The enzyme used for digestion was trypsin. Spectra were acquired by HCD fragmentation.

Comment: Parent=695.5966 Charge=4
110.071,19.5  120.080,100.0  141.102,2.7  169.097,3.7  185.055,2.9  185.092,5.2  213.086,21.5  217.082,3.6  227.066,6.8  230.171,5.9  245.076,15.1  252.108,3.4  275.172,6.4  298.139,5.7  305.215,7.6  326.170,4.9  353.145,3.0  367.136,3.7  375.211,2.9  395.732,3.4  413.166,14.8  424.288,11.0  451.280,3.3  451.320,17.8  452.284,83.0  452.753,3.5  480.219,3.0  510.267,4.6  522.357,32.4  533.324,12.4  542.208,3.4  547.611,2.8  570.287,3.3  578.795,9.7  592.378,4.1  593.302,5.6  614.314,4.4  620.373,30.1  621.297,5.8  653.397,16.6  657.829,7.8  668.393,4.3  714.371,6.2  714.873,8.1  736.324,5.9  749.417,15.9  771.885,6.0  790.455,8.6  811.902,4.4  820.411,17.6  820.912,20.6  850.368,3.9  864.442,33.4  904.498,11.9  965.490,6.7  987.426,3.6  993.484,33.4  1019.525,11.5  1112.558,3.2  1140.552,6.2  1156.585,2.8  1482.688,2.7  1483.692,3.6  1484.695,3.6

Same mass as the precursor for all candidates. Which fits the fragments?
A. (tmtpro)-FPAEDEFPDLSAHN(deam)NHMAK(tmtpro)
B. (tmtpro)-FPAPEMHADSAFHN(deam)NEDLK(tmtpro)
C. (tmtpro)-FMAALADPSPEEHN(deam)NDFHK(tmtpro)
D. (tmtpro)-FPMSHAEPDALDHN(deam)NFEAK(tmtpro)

Answer A: (tmtpro)-FPAEDEFPDLSAHN(deam)NHMAK(tmtpro). How many b and y ions does each candidate match? 22 for A, 4 for B, 2 for C and 3 for D.

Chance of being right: 0.98
Ion assignments: 110.071 = immonium H; 120.080 = immonium F; 141.102 = int PA-28; 169.097 = int PA; 185.092 = int PD-28; 213.086 = int PD; 217.082 = int ED-28; 227.066 = int ED-18; 245.076 = int ED; 252.108 = int NH; 298.139 = int PAE; 305.215 = intact tag; 326.170 = int PDL; 367.136 = int HN(deam)N; 395.732 = y4^2; 413.166 = int PAED; 424.288 = a1; 451.320 = y1; 452.284 = b1; 452.753 = y5^2; 510.267 = y6^2; 522.357 = y2; 542.208 = int PAEDE; 570.287 = y7-17^2; 578.795 = y7^2; 592.378 = a3; 614.314 = y8^2; 620.373 = b3; 621.297 = int PDLSAH; 653.397 = y3; 657.829 = y9^2; 714.371 = y10^2; 714.873 = y10^2 13C; 749.417 = b4; 771.885 = y11^2; 790.455 = y4; 811.902 = y12-17^2; 820.411 = y12^2; 820.912 = y12^2 13C; 864.442 = b5; 904.498 = y5; 965.490 = a6; 993.484 = b6; 1019.525 = y6; 1112.558 = a7; 1140.552 = b7; 1156.585 = y7